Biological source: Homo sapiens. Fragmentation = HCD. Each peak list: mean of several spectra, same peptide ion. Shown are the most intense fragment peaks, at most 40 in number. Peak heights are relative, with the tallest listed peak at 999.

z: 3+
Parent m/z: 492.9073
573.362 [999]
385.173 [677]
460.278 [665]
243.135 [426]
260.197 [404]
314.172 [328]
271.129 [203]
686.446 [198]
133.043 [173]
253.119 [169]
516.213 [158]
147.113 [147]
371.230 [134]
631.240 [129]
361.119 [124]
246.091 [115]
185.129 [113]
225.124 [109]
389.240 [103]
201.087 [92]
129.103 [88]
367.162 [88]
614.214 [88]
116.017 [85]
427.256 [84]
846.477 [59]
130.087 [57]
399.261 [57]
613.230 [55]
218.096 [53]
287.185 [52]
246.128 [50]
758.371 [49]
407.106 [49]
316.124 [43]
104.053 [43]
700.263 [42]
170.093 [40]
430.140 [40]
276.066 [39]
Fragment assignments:
- y1, 147.11
- y2, 260.20
- y3, 389.24
- y4, 460.28
- y5, 573.36
- y5^2, 287.19
- y6, 686.45
- y7, 846.48
- b2, 271.13
- b3, 385.17
- b4, 516.21
- b5, 631.24
- y1-18, 129.10
- y1-17, 130.09
- y3-18, 371.23
- b2-18, 253.12
- b3-18, 367.16
- b5-18, 613.23
- b5-17, 614.21
- a2, 243.14
- int(IA), 185.13
- int(AE), 201.09
- int(NM-28), 218.10
- int(NM), 246.09
- int(DC(+57.02)), 276.07
- int(IAE), 314.17
- int(NMD), 361.12
- int(MDC(+57.02)), 407.11
- int(IIAE), 427.26
- M immonium, 104.05
- C(cam) immonium, 133.04
Candidate: (+42.01)-DLNMDC(+57.02)IIAEIK 0.99
Elemental formula: C62H105N15O22S2
Theoretical neutral mass: 1475.7000 Da
Cleavages seen: 10 of 11